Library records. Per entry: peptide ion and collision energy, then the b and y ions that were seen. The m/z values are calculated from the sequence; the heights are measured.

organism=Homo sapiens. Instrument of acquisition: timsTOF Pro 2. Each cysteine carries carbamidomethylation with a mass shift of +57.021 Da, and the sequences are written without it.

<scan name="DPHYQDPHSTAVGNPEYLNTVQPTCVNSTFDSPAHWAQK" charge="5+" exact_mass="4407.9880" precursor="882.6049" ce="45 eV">
<mz>973.4467 1037.4760 350.1459 687.8255 703.3102 669.3467 794.3812 513.2092 874.3965 756.2947 808.8580 873.3793 1087.0103 641.2678 539.2228 1186.5640 924.4686 532.2878 674.7994 760.3317 740.3839 1232.5619 1249.5232 837.4366 924.9203 990.4064</mz>
<int>1.000 0.856 0.695 0.686 0.624 0.619 0.619 0.601 0.538 0.516 0.493 0.484 0.439 0.430 0.399 0.386 0.381 0.354 0.354 0.345 0.332 0.327 0.292 0.247 0.224 0.184</int>
<ann>"y17 2+" "y18 2+" "b3" "y12 2+" "b13 2+" "y5" "y14 2+" "b4" "y15 2+" "b6" "b15 2+" "b16 2+" "y19 2+" "b5" "b9 2+" "y10" "y8" "y4" "b12 2+" "b14 2+" "y6" "b22 2+" "b11" "y7" "y16 2+" "b8"</ann>
</scan>

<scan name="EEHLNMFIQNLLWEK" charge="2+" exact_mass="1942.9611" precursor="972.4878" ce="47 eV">
<mz>623.2784 462.2347 754.3188 259.0925 1014.4713 688.4028 575.3188 509.2354 396.1514 1435.7402 1043.5884 1142.5299 1190.6569 1369.6569</mz>
<int>1.000 0.942 0.908 0.892 0.892 0.750 0.692 0.675 0.642 0.583 0.458 0.292 0.250 0.225</int>
<ann>"b5" "y3" "b6" "b2" "b8" "y5" "y4" "b4" "b3" "y11" "y8" "b9" "y9" "b11"</ann>
</scan>

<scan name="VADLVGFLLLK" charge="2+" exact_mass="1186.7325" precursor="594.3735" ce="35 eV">
<mz>690.4549 789.5233 286.1397 373.2809 1017.6343 399.2238 633.4334 486.3650 902.6074 1088.6714 498.2922 260.1969</mz>
<int>1.000 0.736 0.591 0.500 0.414 0.345 0.296 0.293 0.276 0.234 0.155 0.089</int>
<ann>"y6" "y7" "b3" "y3" "y9" "b4" "y5" "y4" "y8" "y10" "b5" "y2"</ann>
</scan>

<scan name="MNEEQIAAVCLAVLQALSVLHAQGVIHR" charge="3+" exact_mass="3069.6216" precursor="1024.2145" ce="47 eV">
<mz>1043.0912 1128.1439 504.1759 632.2344 375.1333 780.4475 963.0758 1092.6254 745.3185 709.4104 1163.6625 1030.5905</mz>
<int>1.000 1.000 0.772 0.754 0.623 0.605 0.509 0.509 0.438 0.333 0.228 0.202</int>
<ann>"y19 2+" "y21 2+" "b4" "b5" "b3" "y7" "y18 2+" "y20 2+" "b6" "y6" "y22 2+" "y9"</ann>
</scan>

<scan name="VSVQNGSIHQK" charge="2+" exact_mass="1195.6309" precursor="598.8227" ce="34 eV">
<mz>412.2303 922.4741 911.4694 525.3143 669.3679 783.4108 785.4152 1010.5378 1097.5698</mz>
<int>1.000 0.512 0.457 0.380 0.360 0.310 0.271 0.194 0.194</int>
<ann>"y3" "b9" "y8" "y4" "y6" "y7" "b8" "y9" "y10"</ann>
</scan>

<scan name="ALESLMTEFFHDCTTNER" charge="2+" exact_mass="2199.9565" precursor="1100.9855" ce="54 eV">
<mz>780.3305 1032.4164 514.2871 519.2521 620.2998 314.1711 875.4179 1556.6434 1179.4847 1022.4863 895.3574 645.3276 1306.6136 1326.5532 401.2031 746.3753 1455.5957</mz>
<int>1.000 0.755 0.637 0.514 0.434 0.420 0.420 0.382 0.330 0.316 0.302 0.269 0.245 0.241 0.189 0.118 0.113</int>
<ann>"y6" "y8" "b5" "y4" "y5" "b3" "b8" "y12" "y9" "b9" "y7" "b6" "b11" "y10" "b4" "b7" "y11"</ann>
</scan>

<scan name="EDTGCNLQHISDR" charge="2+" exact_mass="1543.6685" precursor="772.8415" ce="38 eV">
<mz>627.3209 290.1459 755.3795 563.1766 490.2620 918.3622 982.5065 377.1779 677.2195 1142.5371 1055.4211</mz>
<int>1.000 0.946 0.805 0.765 0.725 0.698 0.658 0.543 0.450 0.450 0.309</int>
<ann>"y5" "y2" "y6" "b5" "y4" "b8" "y8" "y3" "b6" "y9" "b9"</ann>
</scan>

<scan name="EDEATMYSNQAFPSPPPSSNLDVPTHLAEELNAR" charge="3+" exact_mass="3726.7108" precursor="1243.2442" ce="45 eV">
<mz>1171.0928 1041.3829 1240.4786 625.8280 1250.6488 1387.5471 1280.1455</mz>
<int>1.000 0.795 0.725 0.638 0.606 0.504 0.417</int>
<ann>"y22 2+" "b9" "b11" "y11 2+" "y11" "b12" "y24 2+"</ann>
</scan>

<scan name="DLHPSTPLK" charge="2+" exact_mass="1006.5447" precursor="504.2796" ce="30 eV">
<mz>642.3821 779.4410 366.1772 651.3097 458.2973 545.3293 357.2496 463.2299 861.4465 550.2620</mz>
<int>1.000 0.693 0.506 0.411 0.335 0.316 0.260 0.206 0.206 0.199</int>
<ann>"y6" "y7" "b3" "b6" "y4" "y5" "y3" "b4" "b8" "b5"</ann>
</scan>

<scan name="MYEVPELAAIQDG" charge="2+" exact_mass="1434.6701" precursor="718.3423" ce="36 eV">
<mz>523.2221 933.4387 424.1537 432.2089 503.2460 620.2748 295.1111 913.4625 1004.4758 1117.5598</mz>
<int>1.000 0.920 0.812 0.804 0.696 0.580 0.565 0.551 0.543 0.543</int>
<ann>"b4" "b8" "b3" "y4" "y5" "b5" "b2" "y9" "b9" "b10"</ann>
</scan>